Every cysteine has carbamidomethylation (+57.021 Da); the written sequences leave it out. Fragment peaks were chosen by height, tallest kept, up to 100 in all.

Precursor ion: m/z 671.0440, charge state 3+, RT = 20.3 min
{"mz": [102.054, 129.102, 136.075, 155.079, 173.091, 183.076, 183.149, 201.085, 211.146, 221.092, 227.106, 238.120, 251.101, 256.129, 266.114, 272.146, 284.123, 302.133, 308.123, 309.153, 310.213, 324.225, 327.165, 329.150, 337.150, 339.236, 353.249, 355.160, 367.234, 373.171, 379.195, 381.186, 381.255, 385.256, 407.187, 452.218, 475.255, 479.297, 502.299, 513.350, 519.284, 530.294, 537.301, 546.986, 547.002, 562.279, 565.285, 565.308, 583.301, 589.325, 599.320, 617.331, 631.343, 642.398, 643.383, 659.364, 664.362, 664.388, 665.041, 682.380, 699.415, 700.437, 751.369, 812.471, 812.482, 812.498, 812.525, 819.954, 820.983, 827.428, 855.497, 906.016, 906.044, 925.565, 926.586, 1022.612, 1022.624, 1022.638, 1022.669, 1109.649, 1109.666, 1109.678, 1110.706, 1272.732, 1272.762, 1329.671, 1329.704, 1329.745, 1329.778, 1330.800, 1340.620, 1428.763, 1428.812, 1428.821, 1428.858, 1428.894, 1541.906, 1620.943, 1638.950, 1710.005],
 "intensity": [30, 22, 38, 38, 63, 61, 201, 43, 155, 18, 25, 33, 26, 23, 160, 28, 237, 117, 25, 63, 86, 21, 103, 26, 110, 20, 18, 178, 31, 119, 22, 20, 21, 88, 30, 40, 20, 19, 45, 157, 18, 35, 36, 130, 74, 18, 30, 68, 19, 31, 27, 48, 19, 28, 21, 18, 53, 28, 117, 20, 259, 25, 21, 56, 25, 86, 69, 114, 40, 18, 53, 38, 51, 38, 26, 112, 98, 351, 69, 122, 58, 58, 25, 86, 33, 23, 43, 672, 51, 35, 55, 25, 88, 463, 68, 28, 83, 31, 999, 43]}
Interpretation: EATAPIVGYSPIIGEKPLR (0.99)
Modified residues: none; Elemental formula: C92H151N23O27; Calculated mass: 2010.1150 Da; Precursor mass error: -2.4 ppm; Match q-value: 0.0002; Observed mass: 2010.110 Da; Stretches of unproven order: E1-A2, P17-R19
Ion assignments: 1638.950 = y15 | 1329.745 = y12 | 1428.821 = y13 | 1022.638 = y9 | 699.415 = y6 | 284.123 = b3-18 | 183.149 = int PI-28 | 355.160 = b4-18 | 513.350 = y4 | 211.146 = int PI | 373.171 = b4 | 302.133 = b3 | 665.041 = prec-18^3+ | 385.256 = y3 | 812.498 = y7 | 310.213 = int PIV | 1272.732 = y11 | 1541.906 = y14 | 565.308 = b6-18 | 173.091 = a2 | 183.076 = b2-18 | 1109.666 = y10 | 664.362 = b7-18 | 855.497 = y16^2+ | 617.331 = int PIVGYS | 201.085 = b2 | 1710.005 = y16 | 452.218 = b5-18 | 906.016 = y17^2+ | 925.565 = y8 | 136.075 = imm. Y | 530.294 = int PIVGY | 1620.943 = y15-18 | 367.234 = int PIVG | 102.054 = a1 | 407.187 = int VGYS | 642.398 = y5 | 251.101 = int YS | 308.123 = int GYS | 324.225 = int PII | 381.255 = int APIV | 682.380 = b7 | 339.236 = int KPL | 583.301 = b6 | 221.092 = int GY

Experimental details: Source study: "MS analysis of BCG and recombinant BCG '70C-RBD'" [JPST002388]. Conditions of this sample: organism: Mycobacterium bovis BCG; medium: Sauton medium; extract: SDS-PAGE gel band, in-gel trypsin digest. Cleavage enzyme: trypsin. MS used: TripleTOF 5600.